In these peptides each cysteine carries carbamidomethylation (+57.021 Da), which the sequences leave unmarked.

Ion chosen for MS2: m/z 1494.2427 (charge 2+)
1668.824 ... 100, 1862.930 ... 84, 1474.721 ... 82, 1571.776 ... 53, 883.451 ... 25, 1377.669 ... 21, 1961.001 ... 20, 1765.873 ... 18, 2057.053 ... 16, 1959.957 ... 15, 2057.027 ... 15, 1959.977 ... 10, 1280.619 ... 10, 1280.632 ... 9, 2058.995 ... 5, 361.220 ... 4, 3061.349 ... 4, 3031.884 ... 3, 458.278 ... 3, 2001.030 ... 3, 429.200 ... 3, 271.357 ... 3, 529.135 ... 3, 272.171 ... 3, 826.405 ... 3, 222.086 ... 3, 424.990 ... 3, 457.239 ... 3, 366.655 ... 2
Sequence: ALDEVTSSQPPPPPPPPPPAQEAQESAPR [highly likely]
Mods: none | Elemental formula: C131H203N35O45 | Mass error: +1.2 ppm | Share of listed intensity explained: 81% | Backbone bonds with an ion: 11 of 28 | Protein: Drebrin (Dbn1, Q07266) | Measured neutral mass: 2986.471 Da | Order taken from the database: A1-E4, V5-Q9, P18-A27, P28-R29
Assigned peaks:
1668.824 ... 100 [y16], 1862.930 ... 84 [y18], 1474.721 ... 82 [y14], 1571.776 ... 53 [y15], 883.451 ... 25 [y17²⁺], 1377.669 ... 21 [y13], 1961.001 ... 20 [?], 1765.873 ... 18 [y17], 2057.053 ... 16 [y20], 1959.957 ... 15 [?], 2057.027 ... 15 [?], 1959.977 ... 10 [y19], 1280.619 ... 10 [y12], 1280.632 ... 9 [?], 2058.995 ... 5 [?], 361.220 ... 4 [?], 3061.349 ... 4 [?], 3031.884 ... 3 [?], 458.278 ... 3 [?], 2001.030 ... 3 [?], 429.200 ... 3 [b4], 271.357 ... 3 [?], 529.135 ... 3 [?], 272.171 ... 3 [y2], 826.405 ... 3 [y16-NH3²⁺], 222.086 ... 3 [?], 424.990 ... 3 [?], 457.239 ... 3 [?], 366.655 ... 2 [?]

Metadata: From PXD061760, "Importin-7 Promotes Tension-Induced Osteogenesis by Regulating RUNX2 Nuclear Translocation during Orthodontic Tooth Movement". Taxon: Rattus norvegicus. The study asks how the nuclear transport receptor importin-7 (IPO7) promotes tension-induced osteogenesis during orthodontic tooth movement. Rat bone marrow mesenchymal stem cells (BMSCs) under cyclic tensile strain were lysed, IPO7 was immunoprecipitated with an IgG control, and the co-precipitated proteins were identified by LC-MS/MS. Proteolytic enzyme: trypsin. The mass spectrometer used for acquisition was Q Exactive. Where isotope peaks gave a fragment's charge, it was converted to its singly charged m/z.